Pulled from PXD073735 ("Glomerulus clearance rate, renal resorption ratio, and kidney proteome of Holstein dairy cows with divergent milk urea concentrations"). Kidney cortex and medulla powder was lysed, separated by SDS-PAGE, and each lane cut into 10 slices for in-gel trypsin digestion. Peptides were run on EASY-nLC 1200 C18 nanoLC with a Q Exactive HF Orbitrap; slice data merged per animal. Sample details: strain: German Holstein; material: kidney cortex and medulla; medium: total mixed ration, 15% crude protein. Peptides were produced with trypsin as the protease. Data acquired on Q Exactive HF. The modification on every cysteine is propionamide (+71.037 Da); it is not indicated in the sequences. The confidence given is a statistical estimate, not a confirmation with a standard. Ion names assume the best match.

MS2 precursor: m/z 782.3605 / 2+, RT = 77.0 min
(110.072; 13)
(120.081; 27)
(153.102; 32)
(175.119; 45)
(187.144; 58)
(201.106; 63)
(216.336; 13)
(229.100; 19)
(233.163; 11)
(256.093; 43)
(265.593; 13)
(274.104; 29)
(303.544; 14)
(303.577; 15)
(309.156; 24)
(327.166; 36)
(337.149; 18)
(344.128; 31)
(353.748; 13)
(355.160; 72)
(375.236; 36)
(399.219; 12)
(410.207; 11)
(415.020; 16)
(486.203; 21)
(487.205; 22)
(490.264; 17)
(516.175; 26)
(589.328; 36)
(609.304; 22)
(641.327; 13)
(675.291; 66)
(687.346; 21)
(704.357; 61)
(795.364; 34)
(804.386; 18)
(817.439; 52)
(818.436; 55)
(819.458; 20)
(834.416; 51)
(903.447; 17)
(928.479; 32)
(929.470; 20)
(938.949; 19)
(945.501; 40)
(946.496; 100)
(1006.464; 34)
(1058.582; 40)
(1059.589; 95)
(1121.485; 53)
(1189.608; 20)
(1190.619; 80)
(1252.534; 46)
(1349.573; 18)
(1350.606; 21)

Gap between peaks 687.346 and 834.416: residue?
It works out to 147.070, which fits phenylalanine (F) (residue mass 147.068).

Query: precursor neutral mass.
1562.706 Da, where the mass equals 2 times (m/z − 1.00728).

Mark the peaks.
175.119 y1+ +R | 687.346 y5+ | 834.416 y6+ +F | 1006.464 y8+ +GN[Deamidated] | 1121.485 y9+ +D | 1252.534 y10+ +M | 1349.573 y11+ +P | 675.291 y11++ | 187.144 a2+ | 344.128 internal PMD | 516.175 internal PMDGN[Deamidated] | 120.081 immonium F

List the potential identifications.
TIPMDGN[Deamidated]FFTYTR - 98%

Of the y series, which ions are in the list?
y1, y5, y6, y8, y9, y10 and y11.

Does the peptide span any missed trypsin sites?
Zero missed sites.

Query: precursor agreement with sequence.
The error is -0.7 ppm, given a calculated m/z of 782.3610.

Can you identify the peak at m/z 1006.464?
The ion observed at m/z 1006.464 is y8+. It represents the last 8 residues (GNFFTYTR), charge 1+.